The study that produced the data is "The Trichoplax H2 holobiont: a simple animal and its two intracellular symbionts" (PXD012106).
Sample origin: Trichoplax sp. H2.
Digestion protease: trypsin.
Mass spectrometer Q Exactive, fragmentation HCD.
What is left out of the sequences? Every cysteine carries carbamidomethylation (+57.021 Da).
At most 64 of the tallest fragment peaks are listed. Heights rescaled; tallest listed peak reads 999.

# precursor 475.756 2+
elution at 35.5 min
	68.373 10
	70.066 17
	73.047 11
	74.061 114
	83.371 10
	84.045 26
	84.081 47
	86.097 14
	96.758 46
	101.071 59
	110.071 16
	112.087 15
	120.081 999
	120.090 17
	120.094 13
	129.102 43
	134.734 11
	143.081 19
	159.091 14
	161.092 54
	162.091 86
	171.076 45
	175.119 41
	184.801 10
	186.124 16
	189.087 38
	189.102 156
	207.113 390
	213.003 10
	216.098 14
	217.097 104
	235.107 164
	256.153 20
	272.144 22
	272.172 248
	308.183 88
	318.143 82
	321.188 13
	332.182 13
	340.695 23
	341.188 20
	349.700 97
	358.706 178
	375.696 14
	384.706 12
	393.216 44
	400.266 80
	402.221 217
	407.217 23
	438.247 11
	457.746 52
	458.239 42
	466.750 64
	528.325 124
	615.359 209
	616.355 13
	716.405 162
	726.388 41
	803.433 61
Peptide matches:
  FSTSQKPR (very high, 99%)
Elemental formula: C41H67N13O13; Theoretical neutral mass: 949.4981 Da; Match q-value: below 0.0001; Protein match: Glycosyl hydrolase family 13 catalytic domain-containing protein (TRIADDRAFT_52838, B3RKN9); Measured neutral mass: 949.497 Da
Marked peaks: imm F (120.08), a2 (207.11), y2 (272.17), y7++ (402.22), y5 (615.36), y6++ (358.71), b2 (235.11), y6 (716.41), y4 (528.33), imm T (74.06), b2-H2O (217.10), y6-H2O++ (349.70), y5++ (308.18), b3-H2O (318.14), y3 (400.27), parent-H2O++ (466.75), y7 (803.43), imm Q (101.07), int ST-CO (161.09), imm K-NH3 (84.08), int ST-H2O (171.08), y7-H2O++ (393.22), y1 (175.12), int ST (189.09), imm Q-NH3 (84.05), y4-NH3++ (256.15), imm P (70.07), imm R-NH3 (112.09), int SQ (216.10)